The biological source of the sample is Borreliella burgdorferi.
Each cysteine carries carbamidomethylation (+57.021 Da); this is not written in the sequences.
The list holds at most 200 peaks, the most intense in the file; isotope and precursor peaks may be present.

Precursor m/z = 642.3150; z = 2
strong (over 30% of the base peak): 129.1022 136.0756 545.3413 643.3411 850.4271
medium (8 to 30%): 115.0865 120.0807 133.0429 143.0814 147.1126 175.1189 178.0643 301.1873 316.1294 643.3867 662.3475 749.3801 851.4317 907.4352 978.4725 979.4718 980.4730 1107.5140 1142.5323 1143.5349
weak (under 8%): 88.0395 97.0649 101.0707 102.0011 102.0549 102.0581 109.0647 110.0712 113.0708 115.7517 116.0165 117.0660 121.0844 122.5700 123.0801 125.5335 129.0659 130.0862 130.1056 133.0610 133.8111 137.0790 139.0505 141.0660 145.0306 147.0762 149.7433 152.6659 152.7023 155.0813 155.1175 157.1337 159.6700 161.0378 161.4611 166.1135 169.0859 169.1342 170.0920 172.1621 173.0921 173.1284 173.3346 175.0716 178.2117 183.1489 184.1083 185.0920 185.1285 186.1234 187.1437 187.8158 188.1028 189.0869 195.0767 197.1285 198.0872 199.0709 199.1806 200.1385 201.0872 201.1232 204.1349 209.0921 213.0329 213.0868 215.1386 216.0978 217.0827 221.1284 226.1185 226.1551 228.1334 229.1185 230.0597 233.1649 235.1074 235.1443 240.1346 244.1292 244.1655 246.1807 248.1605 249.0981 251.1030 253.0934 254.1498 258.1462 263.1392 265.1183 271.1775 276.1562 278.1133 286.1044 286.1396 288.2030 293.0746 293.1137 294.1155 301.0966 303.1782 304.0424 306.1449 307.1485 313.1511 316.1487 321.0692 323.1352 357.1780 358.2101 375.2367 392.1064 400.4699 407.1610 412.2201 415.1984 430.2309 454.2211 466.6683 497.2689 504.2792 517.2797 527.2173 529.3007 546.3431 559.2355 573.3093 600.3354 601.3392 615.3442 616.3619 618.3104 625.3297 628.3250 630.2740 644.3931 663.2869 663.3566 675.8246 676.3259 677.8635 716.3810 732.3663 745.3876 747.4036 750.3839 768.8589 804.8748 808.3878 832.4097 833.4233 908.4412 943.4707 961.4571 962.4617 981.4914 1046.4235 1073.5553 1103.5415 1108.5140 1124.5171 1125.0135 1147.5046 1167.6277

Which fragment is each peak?
102.0549: imm. E | 136.0756: imm. Y | 137.0790: imm. Y isotope | 175.1189: y1 | 271.1775: y2-NH3 | 288.2030: y2 | 358.2101: y3-NH3 | 375.2367: y3 | 504.2792: y4 | 662.3475: y6 | 663.3566: y6 isotope | 749.3801: y7 | 750.3839: y7 isotope | 832.4097: y8-H2O | 833.4233: y8-H2O isotope | 850.4271: y8 | 851.4317: y8 isotope | 961.4571: y9-H2O | 962.4617: y9-H2O isotope | 979.4718: y9 | 980.4730: y9 isotope | 981.4914: y9 2nd isotope | 1124.5171: y10-H2O | 1142.5323: y10 | 1143.5349: y10 isotope

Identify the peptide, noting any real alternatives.
[Acetyl]-VYETSGTESLR (good)

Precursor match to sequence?
Theoretical m/z 642.3093; mass error +8.8 ppm.

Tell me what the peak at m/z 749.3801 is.
m/z 749.3801 is labelled y7, which refers to the last 7 residues (SGTESLR), charge 1+.

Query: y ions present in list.
y1, y2, y3, y4, y6, y7, y8, y9 and y10.